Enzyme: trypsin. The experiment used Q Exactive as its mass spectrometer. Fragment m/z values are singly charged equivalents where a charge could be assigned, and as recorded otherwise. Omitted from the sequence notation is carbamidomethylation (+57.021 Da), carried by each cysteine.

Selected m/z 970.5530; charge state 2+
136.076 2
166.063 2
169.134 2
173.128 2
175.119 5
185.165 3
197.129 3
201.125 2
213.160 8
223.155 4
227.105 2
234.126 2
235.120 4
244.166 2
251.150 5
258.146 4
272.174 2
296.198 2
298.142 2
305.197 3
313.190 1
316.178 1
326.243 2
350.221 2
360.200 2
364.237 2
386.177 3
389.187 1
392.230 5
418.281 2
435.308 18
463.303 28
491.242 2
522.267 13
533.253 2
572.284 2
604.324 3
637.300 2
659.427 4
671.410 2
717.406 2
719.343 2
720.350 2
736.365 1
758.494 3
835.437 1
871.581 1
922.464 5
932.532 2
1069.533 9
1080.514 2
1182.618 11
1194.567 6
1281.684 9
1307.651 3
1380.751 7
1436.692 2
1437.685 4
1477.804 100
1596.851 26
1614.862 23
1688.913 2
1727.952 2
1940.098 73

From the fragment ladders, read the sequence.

Precursor m/z 970.5530 at 2+ works out to 1939.091 Da neutral mass.

y series from the C-terminal end, starting value H2O + H+ (19.018):
y1 175.119: +156.101 = R
y? 522.267: +347.148 = a gap of unknown composition
y? 637.300: +115.033 = D
y? 736.365: +99.065 = V
y? 835.437: +99.072 = V
y? 922.464: +87.027 = S
y? 1069.533: +147.069 = F
y? 1182.618: +113.085 = L/I
y? 1281.684: +99.066 = V
y? 1380.751: +99.067 = V
y? 1477.804: +97.053 = P
y? 1614.862: +137.058 = H
y? 1727.952: +113.090 = L/I
From the last y ion up to MH+: 212.15 = possibly L/I + V (order not shown)

The b ladder begins at 1.007 (a proton) and is read from the N-terminus:
b2 213.160: +212.153 = possibly L/I + V (order not shown)
b3 326.243: +113.083 = L/I
b4 463.303: +137.060 = H
b6 659.427: +196.124 = possibly P + V (order not shown)
b7 758.494: +99.067 = V
b8 871.581: +113.087 = L/I

Together the steps give [212.153 Da]LHPVVLFSVVD[347.148 Da]R, with each open stretch written as its mass. Read L as L or I.

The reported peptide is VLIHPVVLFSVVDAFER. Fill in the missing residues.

VL accounts for the 212.153 gap (calc. 212.152).
AFE accounts for the 347.148 gap (calc. 347.148).
The peptide's calculated mass is 1939.093 Da.

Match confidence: almost certain, 99%
Ion assignments:
y13	1477.804
p	1940.098
b4	463.303
y14-H2O	1596.851
y14	1614.862
a4	435.308
y4	522.267
y10	1182.618
y9	1069.533
y11	1281.684
b2	213.160
y12	1380.751
y8	922.464
internal IH	251.150
y1	175.119
internal IH-CO	223.155
internal HP	235.120
b6	659.427
internal PV	197.129
b7	758.494
a2	185.165
y15	1727.952
y6-NH3	719.343
internal PV-CO	169.134
internal PVV	296.198
b3	326.243
internal LIH	364.237
y5	637.300
b8	871.581
y6	736.365
y7	835.437